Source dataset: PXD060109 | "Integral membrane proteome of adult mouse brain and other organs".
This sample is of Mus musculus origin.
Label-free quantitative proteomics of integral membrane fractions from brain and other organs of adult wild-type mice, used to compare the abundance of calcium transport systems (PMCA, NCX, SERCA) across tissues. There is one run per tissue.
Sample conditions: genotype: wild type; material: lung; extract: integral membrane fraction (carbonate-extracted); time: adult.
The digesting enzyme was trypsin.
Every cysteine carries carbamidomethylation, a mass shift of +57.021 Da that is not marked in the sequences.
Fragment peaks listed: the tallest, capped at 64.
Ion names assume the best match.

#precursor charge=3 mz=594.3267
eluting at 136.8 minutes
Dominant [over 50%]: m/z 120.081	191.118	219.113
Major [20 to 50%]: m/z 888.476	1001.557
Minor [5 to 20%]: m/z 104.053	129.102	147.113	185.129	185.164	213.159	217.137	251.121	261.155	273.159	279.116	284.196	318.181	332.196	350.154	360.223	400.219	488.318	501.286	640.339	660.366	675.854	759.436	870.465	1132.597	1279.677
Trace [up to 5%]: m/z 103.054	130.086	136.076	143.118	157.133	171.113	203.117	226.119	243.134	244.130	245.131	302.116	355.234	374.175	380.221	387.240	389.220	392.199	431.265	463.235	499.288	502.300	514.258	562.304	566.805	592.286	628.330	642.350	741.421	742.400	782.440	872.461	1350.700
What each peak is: {"147.113": "y1", "261.155": "y2", "360.223": "y3", "488.318": "y4", "660.366": "y6", "759.436": "y7", "380.221": "y7(2+)", "888.476": "y8", "1001.557": "y9", "501.286": "y9(2+)", "1132.597": "y10", "566.805": "y10(2+)", "1279.677": "y11", "640.339": "y11(2+)", "1350.700": "y12", "675.854": "y12(2+)", "219.113": "b2", "318.181": "b3", "431.265": "b4", "502.300": "b5", "129.102": "y1-18", "130.086": "y1-17", "244.130": "y2-17", "642.350": "y6-18", "741.421": "y7-18", "742.400": "y7-17", "870.465": "y8-18", "191.118": "a2", "143.118": "internal AV-28", "157.133": "internal LA-28", "171.113": "internal AV", "185.129": "internal LA", "185.164": "internal VL-28", "213.159": "internal VL", "217.137": "internal MI-28", "243.134": "internal IE", "245.131": "internal MI", "251.121": "internal FM-28", "279.116": "internal FM", "284.196": "internal AVL", "332.196": "internal LAF", "350.154": "internal AFM", "355.234": "internal AVLA", "374.175": "internal MIE", "392.199": "internal FMI", "400.219": "internal VGDK", "463.235": "internal LAFM", "104.053": "Imm-M", "120.081": "Imm-F"}
Peptide call: FAVLAFMIEVGDKVNK
Confidence: 99%
Molecular formula: C83H133N19O22S
Calculated monoisotopic mass: 1779.9593 Da
Precursor mass error: -0.6 ppm
Matched intensity: 92%
Bonds covered: 13 of 15
Measured neutral mass: 1779.958 Da
Stretches of unproven order: F1-A2, G11-D12